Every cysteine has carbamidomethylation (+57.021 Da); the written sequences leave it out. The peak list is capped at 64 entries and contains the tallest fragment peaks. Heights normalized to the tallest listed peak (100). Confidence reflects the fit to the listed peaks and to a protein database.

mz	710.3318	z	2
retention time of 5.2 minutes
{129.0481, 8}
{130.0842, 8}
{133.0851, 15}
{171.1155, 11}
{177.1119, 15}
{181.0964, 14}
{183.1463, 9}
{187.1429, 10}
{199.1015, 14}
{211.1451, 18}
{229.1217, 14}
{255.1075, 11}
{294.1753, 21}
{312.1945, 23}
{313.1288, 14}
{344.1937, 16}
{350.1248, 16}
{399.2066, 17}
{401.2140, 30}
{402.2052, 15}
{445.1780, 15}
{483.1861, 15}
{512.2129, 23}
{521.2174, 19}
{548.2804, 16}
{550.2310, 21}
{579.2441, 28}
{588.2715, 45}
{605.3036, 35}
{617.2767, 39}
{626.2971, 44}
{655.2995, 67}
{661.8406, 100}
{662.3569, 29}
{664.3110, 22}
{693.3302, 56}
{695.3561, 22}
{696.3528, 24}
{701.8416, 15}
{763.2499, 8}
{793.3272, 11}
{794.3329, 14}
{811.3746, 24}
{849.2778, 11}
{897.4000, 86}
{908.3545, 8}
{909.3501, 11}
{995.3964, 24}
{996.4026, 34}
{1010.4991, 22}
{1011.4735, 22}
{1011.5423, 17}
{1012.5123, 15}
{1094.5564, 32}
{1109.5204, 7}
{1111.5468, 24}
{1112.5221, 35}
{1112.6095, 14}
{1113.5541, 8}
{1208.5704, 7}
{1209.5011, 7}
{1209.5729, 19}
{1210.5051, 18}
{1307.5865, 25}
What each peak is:
m/z 897.4000: y9-H3PO4
m/z 401.2140: y5-H3PO4
m/z 1111.5468: y11-H3PO4
m/z 995.3964: y9
m/z 312.1945: b3
m/z 695.3561: y7-H3PO4
m/z 1010.4991: y10-H3PO4
m/z 211.1451: b2
m/z 344.1937: y4-H3PO4
m/z 548.2804: y6-H3PO4
m/z 793.3272: y7
m/z 183.1463: a2
m/z 130.0842: y1-NH3
m/z 908.3545: y8
m/z 1209.5011: y11
Match: LPTLSDFFGGS(ph)AK [99%]
Mods: phosphorylation on S11 | Chemical formula: C62H95N14O22P | Monoisotopic mass: 1418.6483 Da | Mass error: +0.5 ppm | Explained intensity: 23% | Bonds covered: 5 of 12 | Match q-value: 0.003 | Neutral mass: 1418.649 Da

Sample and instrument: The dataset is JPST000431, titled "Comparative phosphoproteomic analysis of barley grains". The study asks how abscisic acid signalling through protein phosphorylation changes during after-ripening, when barley seed dormancy is lost. Phosphoproteomes of embryos from barley grains were compared. Sample conditions: organism: Hordeum vulgare; material: seed embryo; extract: phosphopeptide enrichment (HAMMOC). Proteins were cut into peptides with trypsin. Which instrument? TripleTOF 5600.